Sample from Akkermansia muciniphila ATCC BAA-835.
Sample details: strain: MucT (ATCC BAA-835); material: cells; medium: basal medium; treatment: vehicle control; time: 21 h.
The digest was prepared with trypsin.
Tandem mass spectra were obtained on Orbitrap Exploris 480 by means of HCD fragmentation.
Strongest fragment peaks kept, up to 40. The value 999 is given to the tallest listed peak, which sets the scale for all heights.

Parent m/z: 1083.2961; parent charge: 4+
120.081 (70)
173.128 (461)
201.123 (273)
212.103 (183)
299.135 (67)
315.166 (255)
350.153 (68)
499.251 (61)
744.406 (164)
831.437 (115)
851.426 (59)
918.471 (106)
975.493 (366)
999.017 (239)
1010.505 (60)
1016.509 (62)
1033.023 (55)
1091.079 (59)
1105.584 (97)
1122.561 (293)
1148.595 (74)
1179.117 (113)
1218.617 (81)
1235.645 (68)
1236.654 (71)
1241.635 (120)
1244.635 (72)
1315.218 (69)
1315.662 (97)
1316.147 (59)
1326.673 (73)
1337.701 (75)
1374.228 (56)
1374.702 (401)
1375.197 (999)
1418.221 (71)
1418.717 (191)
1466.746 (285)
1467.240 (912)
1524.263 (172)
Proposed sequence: AMFVDIGQEKNAFLHFWDALPAALDSSLEEIEREGRPK 60%
Fragment matches: F immonium (120.081); b3 (350.153); b15^2 (851.426); y18^2 (999.017); y20^2 (1091.079); y21^2 (1148.595); y32^3 (1218.617); y22^2 (1241.635); y24-18^2 (1374.702); y24-18^2 M+1 (1375.197)
Probably co-isolated: SINPSPYMFFMRLPEVTLFGSSPELMVR/3 at m/z 1082.54, with b2 (201.123); b3 (315.166); b5 (499.251); y6 (744.406); y7 (831.437); y8 (918.471); y9 (975.493); y10 (1122.561); y11 (1235.645)